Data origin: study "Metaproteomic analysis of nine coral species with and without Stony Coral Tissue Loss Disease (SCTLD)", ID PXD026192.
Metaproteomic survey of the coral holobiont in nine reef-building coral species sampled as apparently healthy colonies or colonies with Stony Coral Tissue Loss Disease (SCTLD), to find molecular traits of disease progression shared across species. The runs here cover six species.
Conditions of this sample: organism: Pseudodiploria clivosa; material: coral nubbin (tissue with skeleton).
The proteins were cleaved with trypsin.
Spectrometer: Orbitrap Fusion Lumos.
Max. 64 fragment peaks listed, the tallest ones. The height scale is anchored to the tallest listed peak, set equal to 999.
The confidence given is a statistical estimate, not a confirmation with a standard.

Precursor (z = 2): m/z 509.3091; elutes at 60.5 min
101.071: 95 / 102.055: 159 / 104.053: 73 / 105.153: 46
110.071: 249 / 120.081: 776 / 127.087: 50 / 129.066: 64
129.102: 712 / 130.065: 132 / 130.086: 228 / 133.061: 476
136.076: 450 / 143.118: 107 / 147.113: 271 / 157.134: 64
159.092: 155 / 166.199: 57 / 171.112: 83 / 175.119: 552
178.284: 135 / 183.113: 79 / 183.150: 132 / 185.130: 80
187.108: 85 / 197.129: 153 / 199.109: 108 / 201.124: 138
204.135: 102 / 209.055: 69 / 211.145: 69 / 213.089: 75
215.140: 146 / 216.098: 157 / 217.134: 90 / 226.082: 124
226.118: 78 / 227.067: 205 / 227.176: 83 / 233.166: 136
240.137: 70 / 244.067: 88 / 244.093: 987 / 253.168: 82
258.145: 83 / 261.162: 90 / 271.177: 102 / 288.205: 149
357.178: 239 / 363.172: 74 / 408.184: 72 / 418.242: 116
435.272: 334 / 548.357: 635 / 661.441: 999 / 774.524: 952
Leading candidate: DQLILFLR, 50% / DQLLLFLR, 50%
Explained peaks (first sequence):
101.071	imm Q
120.081	imm F
175.119	y1
216.098	a2
226.082	b2-H2O
227.067	b2-NH3
227.176	int LI
233.166	int LF-CO
244.093	b2
261.162	int LF
271.177	y2-NH3
288.205	y2
357.178	b3
418.242	y3-NH3
435.272	y3
548.357	y4
661.441	y5
774.524	y6